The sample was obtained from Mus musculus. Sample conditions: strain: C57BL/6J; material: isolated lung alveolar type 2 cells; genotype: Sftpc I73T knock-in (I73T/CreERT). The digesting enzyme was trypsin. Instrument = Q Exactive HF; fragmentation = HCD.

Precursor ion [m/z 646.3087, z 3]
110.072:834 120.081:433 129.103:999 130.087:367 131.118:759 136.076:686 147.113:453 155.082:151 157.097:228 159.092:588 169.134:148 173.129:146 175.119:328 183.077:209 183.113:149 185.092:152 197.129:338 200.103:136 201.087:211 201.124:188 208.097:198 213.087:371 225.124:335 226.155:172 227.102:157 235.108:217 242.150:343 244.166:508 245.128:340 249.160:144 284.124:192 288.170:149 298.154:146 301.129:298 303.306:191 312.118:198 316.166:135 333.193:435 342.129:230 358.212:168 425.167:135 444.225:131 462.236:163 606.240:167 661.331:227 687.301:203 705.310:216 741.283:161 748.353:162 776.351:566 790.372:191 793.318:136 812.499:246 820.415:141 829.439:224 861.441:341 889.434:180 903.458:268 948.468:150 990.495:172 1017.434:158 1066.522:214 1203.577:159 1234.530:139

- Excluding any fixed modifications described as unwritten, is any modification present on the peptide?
  None to report.

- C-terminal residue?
  K, lysine.

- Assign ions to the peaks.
  147.11 (y1 +K), 333.19 (y2 +W), 462.24 (y3 +E), 661.33 (y5 +AQ), 790.37 (y6 +E), 903.46 (y7 +L), 1066.52 (y8 +Y), 1203.58 (y9 +H), 748.35 (y11 2+ +EY), 242.15 (b2 +LQ), 129.10 (y1-H2O), 130.09 (y1-NH3), 316.17 (y2-NH3), 444.23 (y3-H2O), 225.12 (b2-NH3), 1017.43 (b8-NH3), 110.07 (H immonium), 136.08 (Y immonium), 159.09 (W immonium)

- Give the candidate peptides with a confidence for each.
    LQEAEYHYLEAQEWK	firm

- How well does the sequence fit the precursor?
  Against the calculated m/z of 646.3074, the error is +2.1 ppm.

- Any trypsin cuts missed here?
  There are none.

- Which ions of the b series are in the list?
  b2.